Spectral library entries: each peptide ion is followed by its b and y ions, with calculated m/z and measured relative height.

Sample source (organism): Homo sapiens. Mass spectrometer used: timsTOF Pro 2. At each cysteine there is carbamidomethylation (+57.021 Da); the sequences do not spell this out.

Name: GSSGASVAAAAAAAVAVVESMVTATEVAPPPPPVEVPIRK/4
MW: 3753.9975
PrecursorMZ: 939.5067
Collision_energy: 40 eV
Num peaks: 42
289.114 131 b4+
360.151 551 b5+
447.183 491 b6+
469.295 464 y8++
513.351 49 y4+
517.821 437 y9++
546.252 300 b7+
566.348 530 y10++
612.419 464 y5+
614.874 257 y11++
617.289 268 b8+
663.401 999 y12++
688.326 732 b9+
698.919 530 y13++
741.462 246 y6+
759.363 344 b10+
812.975 562 y15++
830.400 289 b11+
863.499 595 y16++
899.017 442 y17++
901.437 448 b12+
937.583 109 y8+
949.541 295 y18++
972.474 164 b13+
999.075 322 y19++
1034.636 339 y9+
1043.512 213 b14+
1064.595 557 y20++
1108.111 377 y21++
1131.688 295 y10+
1142.580 295 b15+
1172.633 268 y22++
1213.617 229 b16+
1222.167 224 y23++
1228.741 191 y11+
1271.701 410 y24++
1307.220 464 y25++
1312.686 333 b17+
1325.794 371 y12+
1356.754 175 y26++
1396.831 98 y13+
1427.791 333 y28++

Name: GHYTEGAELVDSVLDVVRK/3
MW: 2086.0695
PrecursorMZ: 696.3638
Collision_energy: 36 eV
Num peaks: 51
195.088 43 b2+
251.179 26 y4++
303.214 73 y2+
323.135 36 b6++
358.151 248 b3+
358.654 41 b7++
365.235 87 y6++
402.282 135 y3+
414.769 84 y7++
423.175 199 b8++
458.285 88 y8++
459.199 105 b4+
479.717 138 b9++
501.351 318 y4+
515.798 92 y9++
529.251 31 b10++
565.332 106 y10++
586.765 44 b11++
588.241 154 b5+
616.378 658 y5+
621.874 43 y11++
630.281 59 b12++
645.263 140 b6+
679.815 31 b13++
686.396 26 y12++
716.300 300 b7+
721.914 26 y13++
729.462 999 y6+
736.357 34 b14++
750.425 30 y14++
793.870 23 b15++
814.946 57 y15++
828.530 218 y7+
845.342 829 b8+
865.470 42 y16++
892.939 10 b17++
915.562 365 y8+
947.002 104 y17++
958.427 441 b9+
970.989 21 b18++
1030.589 589 y9+
1057.495 155 b10+
1129.658 226 y10+
1172.522 44 b11+
1242.742 53 y11+
1259.554 58 b12+
1358.622 24 b13+
1371.784 37 y12+
1442.821 18 y13+
1499.843 5 y14+
1586.733 23 b15+

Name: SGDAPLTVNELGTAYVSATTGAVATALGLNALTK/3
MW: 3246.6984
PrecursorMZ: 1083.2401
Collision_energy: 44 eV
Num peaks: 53
248.160 97 y2+
260.088 92 b3+
331.125 230 b4+
361.245 230 y3+
415.261 44 y8++
428.178 100 b5+
432.282 121 y4+
501.303 79 y10++
541.262 197 b6+
546.325 333 y5+
586.356 59 y12++
621.874 48 y13++
642.309 162 b7+
650.385 67 y14++
659.409 195 y6+
700.909 74 y15++
716.430 999 y7+
741.378 306 b8+
751.433 66 y16++
786.951 101 y17++
829.514 414 y8+
830.467 37 y18++
855.421 133 b9+
880.002 61 y19++
900.551 339 y9+
961.533 124 y20++
984.463 111 b10+
997.052 29 y21++
1001.599 369 y10+
1072.636 408 y11+
1076.086 61 y23++
1097.547 224 b11+
1132.628 85 y24++
1154.569 48 b12+
1171.704 284 y12+
1242.742 104 y13+
1254.171 72 y26++
1255.616 35 b13+
1299.763 68 y14+
1303.705 71 y27++
1326.654 51 b14+
1354.229 17 y28++
1400.811 62 y15+
1410.771 36 y29++
1459.298 39 y30++
1489.717 60 b15+
1494.816 56 y31++
1501.858 31 y16+
1552.330 54 y32++
1572.896 33 y17+
1588.785 68 b16+
1659.928 10 y18+
1675.817 7 b17+

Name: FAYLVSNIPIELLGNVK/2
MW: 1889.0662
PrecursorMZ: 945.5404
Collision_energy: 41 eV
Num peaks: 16
360.224 430 y3+
382.176 999 b3+
417.246 289 y4+
495.260 280 b4+
594.329 79 b5+
643.414 631 y6+
681.361 386 b6+
772.456 123 y7+
795.404 166 b7+
908.488 421 b8+
982.593 491 y9+
1095.677 508 y10+
1209.720 175 y11+
1296.752 596 y12+
1360.751 202 b12+
1395.821 631 y13+

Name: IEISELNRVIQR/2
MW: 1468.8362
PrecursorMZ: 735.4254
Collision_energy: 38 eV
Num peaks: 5
515.330 999 y4+
572.293 745 b5+
1054.589 965 b9+
1114.633 965 y9+
1295.732 914 b11+